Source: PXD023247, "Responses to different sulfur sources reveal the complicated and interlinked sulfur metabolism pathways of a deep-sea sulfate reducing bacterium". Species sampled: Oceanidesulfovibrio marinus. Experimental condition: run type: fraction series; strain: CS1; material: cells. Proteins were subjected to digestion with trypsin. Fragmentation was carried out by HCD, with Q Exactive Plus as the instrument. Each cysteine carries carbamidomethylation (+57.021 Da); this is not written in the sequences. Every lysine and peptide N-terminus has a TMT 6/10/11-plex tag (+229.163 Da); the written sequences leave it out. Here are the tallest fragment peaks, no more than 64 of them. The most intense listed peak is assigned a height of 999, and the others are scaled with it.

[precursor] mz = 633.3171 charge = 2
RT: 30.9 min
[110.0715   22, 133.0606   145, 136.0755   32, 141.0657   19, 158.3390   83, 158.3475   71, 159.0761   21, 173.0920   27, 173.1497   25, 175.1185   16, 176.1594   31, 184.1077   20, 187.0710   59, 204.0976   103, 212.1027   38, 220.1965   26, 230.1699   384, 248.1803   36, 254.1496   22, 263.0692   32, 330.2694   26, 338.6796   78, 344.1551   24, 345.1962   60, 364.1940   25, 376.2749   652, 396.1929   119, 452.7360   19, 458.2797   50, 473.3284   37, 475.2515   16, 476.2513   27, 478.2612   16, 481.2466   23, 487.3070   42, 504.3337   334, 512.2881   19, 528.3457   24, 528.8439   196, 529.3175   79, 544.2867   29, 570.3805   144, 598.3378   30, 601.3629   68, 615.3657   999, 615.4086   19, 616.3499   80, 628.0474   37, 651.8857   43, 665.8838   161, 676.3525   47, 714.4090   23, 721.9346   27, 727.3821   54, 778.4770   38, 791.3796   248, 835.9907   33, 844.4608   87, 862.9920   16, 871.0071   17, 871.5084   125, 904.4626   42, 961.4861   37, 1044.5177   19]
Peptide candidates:
1. DLAM(+15.99)DLGTAN	99%
Mods: oxidation on M4 | Chemical formula: C49[13C]4H89N12[15N]O20S | Calculated monoisotopic mass: 1264.6172 Da | Bonds covered: 9 of 9 | Protein match: Cell shape-determining protein MreB (mreB, A0A6P1ZIH9) | Taxon: Oceanidesulfovibrio marinus | Precursor neutral mass: 1264.620 Da | Peptide ends: one end was not made by the enzyme
Labelled peaks:
[110.0715   22 <?>, 133.0606   145 <y1>, 136.0755   32 <?>, 141.0657   19 <?>, 158.3390   83 <?>, 158.3475   71 <?>, 159.0761   21 <?>, 173.0920   27 <?>, 173.1497   25 <?>, 175.1185   16 <?>, 176.1594   31 <?>, 184.1077   20 <?>, 187.0710   59 <y2-NH3>, 204.0976   103 <y2>, 212.1027   38 <?>, 220.1965   26 <?>, 230.1699   384 <whole tag>, 248.1803   36 <?>, 254.1496   22 <?>, 263.0692   32 <?>, 330.2694   26 <?>, 338.6796   78 <?>, 344.1551   24 <y4-H2O>, 345.1962   60 <b1>, 364.1940   25 <?>, 376.2749   652 <?>, 396.1929   119 <?>, 452.7360   19 <?>, 458.2797   50 <b2>, 473.3284   37 <?>, 475.2515   16 <y5>, 476.2513   27 <?>, 478.2612   16 <?>, 481.2466   23 <?>, 487.3070   42 <?>, 504.3337   334 <?>, 512.2881   19 <?>, 528.3457   24 <?>, 528.8439   196 <?>, 529.3175   79 <b3>, 544.2867   29 <?>, 570.3805   144 <?>, 598.3378   30 <?>, 601.3629   68 <?>, 615.3657   999 <?>, 615.4086   19 <?>, 616.3499   80 <?>, 628.0474   37 <?>, 651.8857   43 <?>, 665.8838   161 <?>, 676.3525   47 <b4>, 714.4090   23 <?>, 721.9346   27 <?>, 727.3821   54 <b5-CH4SO>, 778.4770   38 <?>, 791.3796   248 <b5>, 835.9907   33 <?>, 844.4608   87 <?>, 862.9920   16 <?>, 871.0071   17 <?>, 871.5084   125 <?>, 904.4626   42 <b6>, 961.4861   37 <b7>, 1044.5177   19 <b8-H2O>]